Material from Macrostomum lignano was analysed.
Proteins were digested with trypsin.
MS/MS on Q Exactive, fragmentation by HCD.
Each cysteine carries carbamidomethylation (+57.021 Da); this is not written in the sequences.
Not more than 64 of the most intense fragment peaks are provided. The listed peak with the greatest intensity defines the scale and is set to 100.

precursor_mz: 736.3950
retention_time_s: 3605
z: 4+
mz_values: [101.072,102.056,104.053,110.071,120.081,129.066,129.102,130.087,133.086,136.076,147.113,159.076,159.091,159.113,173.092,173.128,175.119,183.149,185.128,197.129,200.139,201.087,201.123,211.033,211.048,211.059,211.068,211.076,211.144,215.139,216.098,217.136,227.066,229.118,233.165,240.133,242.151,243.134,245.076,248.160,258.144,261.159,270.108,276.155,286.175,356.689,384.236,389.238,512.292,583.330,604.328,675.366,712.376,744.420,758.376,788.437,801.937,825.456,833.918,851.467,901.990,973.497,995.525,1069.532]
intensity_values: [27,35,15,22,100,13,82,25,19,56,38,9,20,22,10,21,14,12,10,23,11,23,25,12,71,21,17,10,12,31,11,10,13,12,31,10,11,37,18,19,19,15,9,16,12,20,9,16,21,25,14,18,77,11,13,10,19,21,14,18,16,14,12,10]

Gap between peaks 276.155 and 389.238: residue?
The gap is 113.083, which matches leucine or isoleucine (L/I), residue mass 113.084.

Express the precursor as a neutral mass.
Mass (neutral) 2941.551 Da, computed as (m/z − 1.00728) × 4.

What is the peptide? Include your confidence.
NRLQAELEDATVDLERSTLLASQLEK
Confidence: fairly confident, 90%
Not ruled out: -

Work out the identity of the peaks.
y(1): 147.11
y(2): 276.16
y(3): 389.24
y(5): 604.33
y(6): 675.37
y(13)^2: 744.42
y(14)^2: 801.94
y(15)^2: 851.47
y(16)^2: 901.99
b(3): 384.24
b(4): 512.29
b(5): 583.33
b(6): 712.38
b(6)^2: 356.69
b(7): 825.46
b(9): 1069.53
y(1)-H2O: 129.10
y(1)-NH3: 130.09
y(2)-H2O: 258.14
Imm-Q: 101.07
Imm-E: 102.06